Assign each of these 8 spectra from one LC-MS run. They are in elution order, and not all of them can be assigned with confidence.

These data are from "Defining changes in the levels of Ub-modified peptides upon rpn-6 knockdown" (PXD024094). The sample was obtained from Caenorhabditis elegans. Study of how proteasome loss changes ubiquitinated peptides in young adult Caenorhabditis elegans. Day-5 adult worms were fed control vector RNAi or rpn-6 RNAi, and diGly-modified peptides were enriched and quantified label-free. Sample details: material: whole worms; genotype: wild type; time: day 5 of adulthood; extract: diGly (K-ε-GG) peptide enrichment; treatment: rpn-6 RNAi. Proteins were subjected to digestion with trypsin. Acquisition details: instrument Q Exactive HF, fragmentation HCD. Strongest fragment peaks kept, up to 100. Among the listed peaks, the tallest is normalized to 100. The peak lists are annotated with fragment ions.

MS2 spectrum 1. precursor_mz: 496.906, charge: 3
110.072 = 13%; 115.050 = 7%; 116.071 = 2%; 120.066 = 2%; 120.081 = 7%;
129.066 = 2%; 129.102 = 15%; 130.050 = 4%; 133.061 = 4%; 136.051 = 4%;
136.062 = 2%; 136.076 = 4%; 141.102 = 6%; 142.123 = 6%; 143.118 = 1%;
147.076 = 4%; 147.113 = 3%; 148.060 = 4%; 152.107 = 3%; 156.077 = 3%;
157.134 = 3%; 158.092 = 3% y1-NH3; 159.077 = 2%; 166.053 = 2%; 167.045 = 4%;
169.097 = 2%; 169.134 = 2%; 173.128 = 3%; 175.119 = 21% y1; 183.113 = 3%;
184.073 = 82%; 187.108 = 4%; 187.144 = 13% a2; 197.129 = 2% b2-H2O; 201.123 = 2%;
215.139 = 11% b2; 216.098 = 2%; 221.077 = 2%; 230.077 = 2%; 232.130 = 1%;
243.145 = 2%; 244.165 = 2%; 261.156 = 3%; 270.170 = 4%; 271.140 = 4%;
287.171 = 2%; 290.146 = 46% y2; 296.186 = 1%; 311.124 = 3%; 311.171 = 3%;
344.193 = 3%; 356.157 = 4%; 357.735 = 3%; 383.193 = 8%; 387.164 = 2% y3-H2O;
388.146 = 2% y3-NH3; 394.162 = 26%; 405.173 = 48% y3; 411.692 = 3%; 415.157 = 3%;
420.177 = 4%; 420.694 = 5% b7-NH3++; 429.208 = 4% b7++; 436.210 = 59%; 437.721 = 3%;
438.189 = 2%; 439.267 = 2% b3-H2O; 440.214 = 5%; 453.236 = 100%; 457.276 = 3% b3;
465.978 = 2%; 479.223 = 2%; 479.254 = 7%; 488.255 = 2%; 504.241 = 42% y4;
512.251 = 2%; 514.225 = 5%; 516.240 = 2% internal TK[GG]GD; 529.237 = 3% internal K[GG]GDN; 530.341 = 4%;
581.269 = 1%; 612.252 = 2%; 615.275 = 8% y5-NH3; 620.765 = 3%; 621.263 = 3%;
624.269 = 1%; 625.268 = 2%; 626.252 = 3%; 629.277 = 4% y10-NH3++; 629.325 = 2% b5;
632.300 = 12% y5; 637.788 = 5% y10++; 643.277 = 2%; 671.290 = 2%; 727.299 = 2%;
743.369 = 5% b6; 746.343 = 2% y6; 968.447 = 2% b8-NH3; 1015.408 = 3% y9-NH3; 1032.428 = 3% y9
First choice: LTK[GG]GDNNQVDDR [firm, 99%]
Modifications: a diglycine remnant of ubiquitin on K3
Molecular formula: C58H97N21O25

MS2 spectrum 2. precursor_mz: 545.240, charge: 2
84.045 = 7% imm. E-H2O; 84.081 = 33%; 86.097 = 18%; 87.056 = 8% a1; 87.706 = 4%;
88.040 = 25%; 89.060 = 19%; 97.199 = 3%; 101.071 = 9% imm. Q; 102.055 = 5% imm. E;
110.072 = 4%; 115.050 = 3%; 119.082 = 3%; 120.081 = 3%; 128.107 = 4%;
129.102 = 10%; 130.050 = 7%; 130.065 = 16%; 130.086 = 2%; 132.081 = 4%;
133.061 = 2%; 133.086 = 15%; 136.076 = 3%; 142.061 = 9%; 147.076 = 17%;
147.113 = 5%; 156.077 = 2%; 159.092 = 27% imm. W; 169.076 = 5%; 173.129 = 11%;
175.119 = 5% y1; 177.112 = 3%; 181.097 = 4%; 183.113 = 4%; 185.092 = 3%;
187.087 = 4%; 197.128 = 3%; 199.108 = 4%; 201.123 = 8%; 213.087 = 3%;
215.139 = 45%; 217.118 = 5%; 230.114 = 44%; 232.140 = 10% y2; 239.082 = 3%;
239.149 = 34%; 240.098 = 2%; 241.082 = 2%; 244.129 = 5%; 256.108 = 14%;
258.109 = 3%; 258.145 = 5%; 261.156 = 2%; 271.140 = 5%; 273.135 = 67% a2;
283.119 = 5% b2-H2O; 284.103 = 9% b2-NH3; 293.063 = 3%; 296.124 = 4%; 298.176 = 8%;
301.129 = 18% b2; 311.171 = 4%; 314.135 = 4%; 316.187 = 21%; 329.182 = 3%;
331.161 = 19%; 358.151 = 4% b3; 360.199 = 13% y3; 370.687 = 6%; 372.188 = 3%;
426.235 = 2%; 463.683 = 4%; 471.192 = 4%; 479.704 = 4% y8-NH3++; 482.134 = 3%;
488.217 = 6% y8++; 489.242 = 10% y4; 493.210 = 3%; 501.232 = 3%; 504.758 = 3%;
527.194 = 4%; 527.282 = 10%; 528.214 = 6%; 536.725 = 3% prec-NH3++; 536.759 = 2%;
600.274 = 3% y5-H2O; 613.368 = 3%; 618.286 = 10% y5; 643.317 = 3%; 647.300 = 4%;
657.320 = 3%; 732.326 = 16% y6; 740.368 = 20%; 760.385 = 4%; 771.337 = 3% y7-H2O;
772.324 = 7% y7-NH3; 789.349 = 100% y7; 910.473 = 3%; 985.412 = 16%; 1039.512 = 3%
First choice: NWGNEEQGR [firm, 99%]
Modifications: none
Molecular formula: C44H64N16O17

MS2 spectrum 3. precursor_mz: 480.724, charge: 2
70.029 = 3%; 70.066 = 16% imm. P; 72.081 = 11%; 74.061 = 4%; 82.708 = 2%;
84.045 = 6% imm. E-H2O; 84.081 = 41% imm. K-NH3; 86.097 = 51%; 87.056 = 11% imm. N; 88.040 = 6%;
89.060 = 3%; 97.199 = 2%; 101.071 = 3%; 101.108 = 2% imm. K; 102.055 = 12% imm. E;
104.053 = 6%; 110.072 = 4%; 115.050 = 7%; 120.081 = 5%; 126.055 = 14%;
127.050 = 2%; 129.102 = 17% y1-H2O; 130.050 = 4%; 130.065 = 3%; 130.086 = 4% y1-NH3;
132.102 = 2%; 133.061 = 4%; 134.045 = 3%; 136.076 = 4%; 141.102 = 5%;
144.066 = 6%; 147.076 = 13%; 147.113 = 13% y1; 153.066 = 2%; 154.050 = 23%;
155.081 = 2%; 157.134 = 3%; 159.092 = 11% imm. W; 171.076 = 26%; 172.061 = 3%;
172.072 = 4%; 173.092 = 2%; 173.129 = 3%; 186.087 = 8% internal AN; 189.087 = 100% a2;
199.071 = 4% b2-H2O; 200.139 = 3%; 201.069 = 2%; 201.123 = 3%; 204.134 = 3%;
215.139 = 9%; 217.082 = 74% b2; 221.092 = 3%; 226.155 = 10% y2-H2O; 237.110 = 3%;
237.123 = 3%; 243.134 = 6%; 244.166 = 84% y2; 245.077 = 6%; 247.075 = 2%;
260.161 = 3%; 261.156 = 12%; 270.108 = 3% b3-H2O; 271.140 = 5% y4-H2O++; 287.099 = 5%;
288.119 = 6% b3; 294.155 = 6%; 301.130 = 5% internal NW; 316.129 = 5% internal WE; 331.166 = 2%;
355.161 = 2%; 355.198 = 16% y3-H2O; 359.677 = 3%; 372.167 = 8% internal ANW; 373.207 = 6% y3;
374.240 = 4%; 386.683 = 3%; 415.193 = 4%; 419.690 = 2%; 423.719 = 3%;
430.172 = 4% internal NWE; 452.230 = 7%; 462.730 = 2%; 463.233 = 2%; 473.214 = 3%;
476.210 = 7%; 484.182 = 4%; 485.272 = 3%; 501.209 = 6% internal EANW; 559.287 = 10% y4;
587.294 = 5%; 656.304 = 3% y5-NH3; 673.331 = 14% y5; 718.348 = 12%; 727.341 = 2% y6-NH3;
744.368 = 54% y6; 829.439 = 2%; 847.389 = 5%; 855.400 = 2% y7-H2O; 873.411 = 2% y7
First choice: SEANWEPK [firm, 99%]
Modifications: none
Molecular formula: C42H61N11O15

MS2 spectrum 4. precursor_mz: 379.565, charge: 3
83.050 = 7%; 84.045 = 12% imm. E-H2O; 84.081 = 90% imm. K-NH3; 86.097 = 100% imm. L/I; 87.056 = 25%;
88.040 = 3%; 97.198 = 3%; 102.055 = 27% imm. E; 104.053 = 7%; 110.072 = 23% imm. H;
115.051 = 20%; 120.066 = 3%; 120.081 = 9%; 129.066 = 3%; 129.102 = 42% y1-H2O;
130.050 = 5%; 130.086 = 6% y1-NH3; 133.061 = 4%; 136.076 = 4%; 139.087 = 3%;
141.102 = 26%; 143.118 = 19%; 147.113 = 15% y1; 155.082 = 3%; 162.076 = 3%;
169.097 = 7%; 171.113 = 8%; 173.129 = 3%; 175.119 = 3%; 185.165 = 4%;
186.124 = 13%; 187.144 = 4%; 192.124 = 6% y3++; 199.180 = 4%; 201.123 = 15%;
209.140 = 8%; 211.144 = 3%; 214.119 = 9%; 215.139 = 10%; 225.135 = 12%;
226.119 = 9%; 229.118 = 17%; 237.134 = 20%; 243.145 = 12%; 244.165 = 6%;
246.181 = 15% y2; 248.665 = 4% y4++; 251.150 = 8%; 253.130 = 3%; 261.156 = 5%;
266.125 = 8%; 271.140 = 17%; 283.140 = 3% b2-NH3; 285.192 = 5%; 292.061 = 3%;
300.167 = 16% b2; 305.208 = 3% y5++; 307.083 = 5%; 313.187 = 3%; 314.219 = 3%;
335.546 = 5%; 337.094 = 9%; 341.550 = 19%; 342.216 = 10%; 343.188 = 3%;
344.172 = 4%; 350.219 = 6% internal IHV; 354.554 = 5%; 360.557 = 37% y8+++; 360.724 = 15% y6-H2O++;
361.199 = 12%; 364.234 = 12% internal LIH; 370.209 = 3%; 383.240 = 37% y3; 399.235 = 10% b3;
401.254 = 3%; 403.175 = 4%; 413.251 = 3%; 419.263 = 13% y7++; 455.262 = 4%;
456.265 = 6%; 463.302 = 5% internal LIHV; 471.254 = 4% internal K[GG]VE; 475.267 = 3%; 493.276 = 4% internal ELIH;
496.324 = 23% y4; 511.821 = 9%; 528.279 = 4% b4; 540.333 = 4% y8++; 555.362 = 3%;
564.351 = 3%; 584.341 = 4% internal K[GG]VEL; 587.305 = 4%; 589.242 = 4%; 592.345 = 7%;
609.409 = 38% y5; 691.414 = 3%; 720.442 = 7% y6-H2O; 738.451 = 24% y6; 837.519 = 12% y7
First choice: GK[GG]VELIHVK [firm, 99%]
Modifications: a diglycine remnant of ubiquitin on K2
Molecular formula: C51H89N15O14

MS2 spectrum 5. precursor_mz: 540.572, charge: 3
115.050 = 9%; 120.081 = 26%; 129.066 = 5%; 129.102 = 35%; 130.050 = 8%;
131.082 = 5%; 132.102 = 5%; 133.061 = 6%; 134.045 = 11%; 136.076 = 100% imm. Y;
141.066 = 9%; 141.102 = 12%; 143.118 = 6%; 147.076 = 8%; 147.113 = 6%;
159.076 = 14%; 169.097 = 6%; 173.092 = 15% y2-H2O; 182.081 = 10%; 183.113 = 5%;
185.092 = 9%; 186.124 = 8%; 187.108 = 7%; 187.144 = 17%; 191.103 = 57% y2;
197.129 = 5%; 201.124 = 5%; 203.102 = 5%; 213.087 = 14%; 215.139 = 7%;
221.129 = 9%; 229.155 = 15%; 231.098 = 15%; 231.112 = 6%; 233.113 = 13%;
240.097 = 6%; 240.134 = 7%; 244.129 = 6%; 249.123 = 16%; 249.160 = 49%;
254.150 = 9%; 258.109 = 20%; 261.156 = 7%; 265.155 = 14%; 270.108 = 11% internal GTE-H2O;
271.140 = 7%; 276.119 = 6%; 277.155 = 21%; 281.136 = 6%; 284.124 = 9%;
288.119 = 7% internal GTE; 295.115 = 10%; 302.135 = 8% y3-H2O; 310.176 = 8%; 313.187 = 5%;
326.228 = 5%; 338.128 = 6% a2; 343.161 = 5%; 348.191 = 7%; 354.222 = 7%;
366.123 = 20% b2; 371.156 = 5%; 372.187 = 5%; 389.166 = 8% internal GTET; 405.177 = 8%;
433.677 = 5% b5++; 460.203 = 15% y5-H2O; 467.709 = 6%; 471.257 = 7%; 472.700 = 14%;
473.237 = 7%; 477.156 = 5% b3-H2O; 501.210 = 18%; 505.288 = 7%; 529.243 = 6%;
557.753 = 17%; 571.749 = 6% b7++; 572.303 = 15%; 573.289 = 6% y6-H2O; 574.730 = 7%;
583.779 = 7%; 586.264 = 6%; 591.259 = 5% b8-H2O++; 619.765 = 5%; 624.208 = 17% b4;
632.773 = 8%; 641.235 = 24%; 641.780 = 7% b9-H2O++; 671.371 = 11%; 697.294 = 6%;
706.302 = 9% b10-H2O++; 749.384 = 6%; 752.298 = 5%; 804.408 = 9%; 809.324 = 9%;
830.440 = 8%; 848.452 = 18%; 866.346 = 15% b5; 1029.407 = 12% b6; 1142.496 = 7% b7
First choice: HC[Nethylmaleimide]EEK[GG]YLGTETA [firm, 99%]
Modifications: N-ethylmaleimide on C2 and a diglycine remnant of ubiquitin on K5
Molecular formula: C68H102N18O26S

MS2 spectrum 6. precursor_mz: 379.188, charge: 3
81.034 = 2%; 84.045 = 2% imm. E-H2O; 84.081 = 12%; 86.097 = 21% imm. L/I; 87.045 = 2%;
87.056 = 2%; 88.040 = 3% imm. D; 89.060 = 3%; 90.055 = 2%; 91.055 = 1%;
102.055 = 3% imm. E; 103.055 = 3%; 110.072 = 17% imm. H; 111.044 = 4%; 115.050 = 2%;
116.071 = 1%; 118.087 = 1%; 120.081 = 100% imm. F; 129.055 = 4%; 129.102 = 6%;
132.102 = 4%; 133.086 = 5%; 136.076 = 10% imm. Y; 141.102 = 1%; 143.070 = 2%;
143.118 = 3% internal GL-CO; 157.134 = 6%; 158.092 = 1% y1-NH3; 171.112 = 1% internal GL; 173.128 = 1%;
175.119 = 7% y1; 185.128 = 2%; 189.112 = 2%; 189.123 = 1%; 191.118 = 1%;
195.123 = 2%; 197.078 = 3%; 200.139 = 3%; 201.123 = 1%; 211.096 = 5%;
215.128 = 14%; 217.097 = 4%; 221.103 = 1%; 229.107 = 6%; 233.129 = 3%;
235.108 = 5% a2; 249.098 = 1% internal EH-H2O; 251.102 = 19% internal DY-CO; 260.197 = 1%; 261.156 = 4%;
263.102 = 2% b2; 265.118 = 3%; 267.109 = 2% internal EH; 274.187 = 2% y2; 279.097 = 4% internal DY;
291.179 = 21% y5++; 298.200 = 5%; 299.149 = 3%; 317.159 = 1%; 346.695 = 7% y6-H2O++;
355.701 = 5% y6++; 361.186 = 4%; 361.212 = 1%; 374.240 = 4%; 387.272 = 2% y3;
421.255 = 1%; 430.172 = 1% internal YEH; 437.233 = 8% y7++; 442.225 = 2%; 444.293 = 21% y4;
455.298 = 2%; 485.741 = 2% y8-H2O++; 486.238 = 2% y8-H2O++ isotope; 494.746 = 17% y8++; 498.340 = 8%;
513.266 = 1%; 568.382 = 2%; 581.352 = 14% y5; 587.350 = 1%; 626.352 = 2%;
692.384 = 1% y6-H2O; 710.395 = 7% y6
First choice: FDYEHGLVR [firm, 99%]
Modifications: none
Molecular formula: C52H74N14O15

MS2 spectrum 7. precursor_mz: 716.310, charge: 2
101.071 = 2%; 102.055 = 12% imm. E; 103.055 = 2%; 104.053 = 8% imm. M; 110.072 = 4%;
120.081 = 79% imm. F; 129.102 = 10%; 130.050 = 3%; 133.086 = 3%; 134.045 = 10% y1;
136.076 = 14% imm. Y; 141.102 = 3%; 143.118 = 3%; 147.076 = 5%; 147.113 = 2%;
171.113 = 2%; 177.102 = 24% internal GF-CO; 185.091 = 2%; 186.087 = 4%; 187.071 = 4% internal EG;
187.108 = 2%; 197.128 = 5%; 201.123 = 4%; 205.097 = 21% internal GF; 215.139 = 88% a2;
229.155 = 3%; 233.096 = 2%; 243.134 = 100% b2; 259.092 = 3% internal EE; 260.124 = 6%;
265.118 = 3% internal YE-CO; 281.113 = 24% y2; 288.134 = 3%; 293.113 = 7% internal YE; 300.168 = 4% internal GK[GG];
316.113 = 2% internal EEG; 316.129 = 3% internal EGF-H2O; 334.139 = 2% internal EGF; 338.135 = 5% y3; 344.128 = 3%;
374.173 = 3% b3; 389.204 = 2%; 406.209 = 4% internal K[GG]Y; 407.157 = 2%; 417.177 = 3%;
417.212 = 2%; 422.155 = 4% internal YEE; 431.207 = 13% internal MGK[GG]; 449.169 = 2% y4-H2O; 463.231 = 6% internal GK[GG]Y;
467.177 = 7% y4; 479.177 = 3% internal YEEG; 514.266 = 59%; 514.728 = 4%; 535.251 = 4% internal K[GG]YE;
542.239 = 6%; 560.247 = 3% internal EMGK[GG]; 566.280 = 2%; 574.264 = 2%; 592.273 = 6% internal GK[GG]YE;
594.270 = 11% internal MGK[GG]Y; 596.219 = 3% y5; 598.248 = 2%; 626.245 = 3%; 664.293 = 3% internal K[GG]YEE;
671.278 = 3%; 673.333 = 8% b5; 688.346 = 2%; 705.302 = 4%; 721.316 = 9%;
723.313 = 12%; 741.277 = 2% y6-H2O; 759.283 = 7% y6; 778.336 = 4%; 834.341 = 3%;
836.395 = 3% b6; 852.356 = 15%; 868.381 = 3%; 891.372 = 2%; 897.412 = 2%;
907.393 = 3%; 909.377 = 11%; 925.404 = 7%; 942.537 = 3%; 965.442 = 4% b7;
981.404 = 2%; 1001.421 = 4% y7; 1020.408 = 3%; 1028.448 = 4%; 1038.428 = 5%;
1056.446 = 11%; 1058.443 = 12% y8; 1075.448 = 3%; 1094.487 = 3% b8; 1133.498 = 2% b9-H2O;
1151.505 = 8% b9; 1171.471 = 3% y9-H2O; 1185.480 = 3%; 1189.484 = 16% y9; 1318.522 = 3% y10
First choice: IEMGK[GG]YEEGFD [firm, 99%]
Modifications: a diglycine remnant of ubiquitin on K5
Molecular formula: C62H90N14O23S

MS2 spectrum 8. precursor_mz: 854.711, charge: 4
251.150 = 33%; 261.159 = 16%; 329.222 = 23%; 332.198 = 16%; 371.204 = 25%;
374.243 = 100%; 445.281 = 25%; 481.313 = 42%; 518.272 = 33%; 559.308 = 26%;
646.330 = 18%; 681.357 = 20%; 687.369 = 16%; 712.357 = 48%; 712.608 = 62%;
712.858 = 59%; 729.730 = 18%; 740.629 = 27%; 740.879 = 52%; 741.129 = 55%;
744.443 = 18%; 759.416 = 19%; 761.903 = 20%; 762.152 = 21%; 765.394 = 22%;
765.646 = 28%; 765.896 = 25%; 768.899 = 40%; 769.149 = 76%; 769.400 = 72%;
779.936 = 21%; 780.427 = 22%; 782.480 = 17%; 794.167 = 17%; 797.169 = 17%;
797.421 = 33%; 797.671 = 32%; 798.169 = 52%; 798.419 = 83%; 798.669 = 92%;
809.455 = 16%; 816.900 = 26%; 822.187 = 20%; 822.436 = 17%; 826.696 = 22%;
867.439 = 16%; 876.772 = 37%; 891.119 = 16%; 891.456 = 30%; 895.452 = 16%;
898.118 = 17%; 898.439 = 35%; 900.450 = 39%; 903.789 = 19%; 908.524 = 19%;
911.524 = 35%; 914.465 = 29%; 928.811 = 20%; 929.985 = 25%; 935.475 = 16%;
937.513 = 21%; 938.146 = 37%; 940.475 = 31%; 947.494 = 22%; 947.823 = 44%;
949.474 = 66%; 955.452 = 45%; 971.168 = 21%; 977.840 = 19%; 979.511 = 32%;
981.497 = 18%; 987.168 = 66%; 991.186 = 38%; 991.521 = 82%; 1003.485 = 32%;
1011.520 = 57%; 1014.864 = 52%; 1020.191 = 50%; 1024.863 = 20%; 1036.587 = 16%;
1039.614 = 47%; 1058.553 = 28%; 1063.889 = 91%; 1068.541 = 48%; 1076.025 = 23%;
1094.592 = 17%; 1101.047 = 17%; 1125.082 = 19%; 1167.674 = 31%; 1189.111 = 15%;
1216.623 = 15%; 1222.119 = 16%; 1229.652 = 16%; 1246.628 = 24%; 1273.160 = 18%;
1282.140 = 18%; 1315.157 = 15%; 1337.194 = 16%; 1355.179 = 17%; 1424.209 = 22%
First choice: unknown